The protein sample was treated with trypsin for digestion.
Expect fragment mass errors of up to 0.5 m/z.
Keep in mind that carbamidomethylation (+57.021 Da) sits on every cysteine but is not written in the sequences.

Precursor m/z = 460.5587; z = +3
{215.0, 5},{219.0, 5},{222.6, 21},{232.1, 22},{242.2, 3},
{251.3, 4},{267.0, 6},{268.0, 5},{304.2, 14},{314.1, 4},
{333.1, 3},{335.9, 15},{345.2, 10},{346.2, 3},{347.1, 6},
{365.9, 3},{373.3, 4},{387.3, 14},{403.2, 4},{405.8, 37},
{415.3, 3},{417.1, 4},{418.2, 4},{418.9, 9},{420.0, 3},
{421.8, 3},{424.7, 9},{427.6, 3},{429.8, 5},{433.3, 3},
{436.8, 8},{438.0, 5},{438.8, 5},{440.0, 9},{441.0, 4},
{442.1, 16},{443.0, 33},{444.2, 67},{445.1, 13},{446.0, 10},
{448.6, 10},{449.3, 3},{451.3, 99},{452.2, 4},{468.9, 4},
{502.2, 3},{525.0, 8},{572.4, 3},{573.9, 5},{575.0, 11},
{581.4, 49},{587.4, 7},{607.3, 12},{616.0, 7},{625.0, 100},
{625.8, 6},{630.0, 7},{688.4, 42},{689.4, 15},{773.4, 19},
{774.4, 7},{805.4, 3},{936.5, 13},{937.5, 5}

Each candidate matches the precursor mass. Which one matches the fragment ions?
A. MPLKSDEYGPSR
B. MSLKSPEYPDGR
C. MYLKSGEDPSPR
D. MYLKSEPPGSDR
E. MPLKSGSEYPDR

Answer: B

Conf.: secure, 99%
Marked peaks:
* 625.0 = y11 2+
* 444.2 = y4
* 581.4 = y10 2+
* 232.1 = y2
* 222.6 = y4 2+
* 773.4 = b7
* 304.2 = a3 or y5 2+
* 387.3 = b7 2+
* 445.1 = y4 13C
* 936.5 = b8
* 607.3 = y5
* 575.0 = b10 2+
* 774.4 = b7 13C
* 347.1 = y3
* 219.0 = b2
* 937.5 = b8 13C
* 468.9 = b8 2+